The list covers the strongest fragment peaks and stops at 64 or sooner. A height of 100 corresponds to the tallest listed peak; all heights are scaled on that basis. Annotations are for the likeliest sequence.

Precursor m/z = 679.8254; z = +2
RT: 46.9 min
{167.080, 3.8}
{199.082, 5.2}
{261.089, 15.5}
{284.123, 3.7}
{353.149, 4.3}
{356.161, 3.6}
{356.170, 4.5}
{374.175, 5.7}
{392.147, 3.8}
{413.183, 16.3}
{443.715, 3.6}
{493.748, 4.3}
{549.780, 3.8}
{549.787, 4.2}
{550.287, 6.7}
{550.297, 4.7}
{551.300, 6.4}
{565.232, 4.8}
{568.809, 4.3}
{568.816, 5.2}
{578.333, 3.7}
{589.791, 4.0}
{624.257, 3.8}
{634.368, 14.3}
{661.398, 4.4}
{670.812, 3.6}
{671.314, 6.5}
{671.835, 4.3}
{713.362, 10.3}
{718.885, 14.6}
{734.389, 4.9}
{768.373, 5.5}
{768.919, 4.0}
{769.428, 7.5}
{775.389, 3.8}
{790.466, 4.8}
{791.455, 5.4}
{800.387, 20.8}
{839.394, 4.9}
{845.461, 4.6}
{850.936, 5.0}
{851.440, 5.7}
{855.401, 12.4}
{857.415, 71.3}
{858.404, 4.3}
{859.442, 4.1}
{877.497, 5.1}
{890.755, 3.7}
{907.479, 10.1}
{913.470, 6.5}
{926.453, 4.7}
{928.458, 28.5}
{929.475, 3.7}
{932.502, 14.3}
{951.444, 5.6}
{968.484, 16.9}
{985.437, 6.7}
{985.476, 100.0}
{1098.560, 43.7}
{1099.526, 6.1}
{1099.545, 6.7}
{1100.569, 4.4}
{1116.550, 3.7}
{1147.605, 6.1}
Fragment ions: 550.297 = y4, 713.362 = y5, 800.387 = y6, 857.415 = y7, 928.458 = y8, 985.476 = y9, 1098.560 = y10, 549.780 = y10^2+, 261.089 = b2, 374.175 = b3, 839.394 = y7-18, 356.161 = b3-18, 413.183 = b4-18, 670.812 = precursor-18^2+, 671.314 = precursor-17^2+
Interpretation: EMIGAGSYFLDR (prob. 0.99)
Mods: none | Formula: C60H91N15O19S | Calculated monoisotopic mass: 1357.6336 Da | Mass error: +1.9 ppm | Share of listed intensity explained: 54% | Bond coverage: 7 of 11 | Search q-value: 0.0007 | Protein: Butyrate:acetyl-CoA coenzyme A-transferase (NEF87_002049, A0ABY6HTJ0) | Residues: 537-548 | Protein's organism: Candidatus Lokiarchaeum | Observed mass: 1357.636 Da | Order not shown by the fragments: E1-M2, F9-R12

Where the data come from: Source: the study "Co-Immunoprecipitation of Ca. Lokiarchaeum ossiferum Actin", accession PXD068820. Sample from Candidatus Lokiarchaeum ossiferum. Recorded for this sample: material: formaldehyde-crosslinked cell lysate; treatment: anti-Lokiactin antibody pull-down; extract: immunoprecipitation, on-bead digest. Proteins were subjected to digestion with trypsin. Analysis was carried out on timsTOF HT.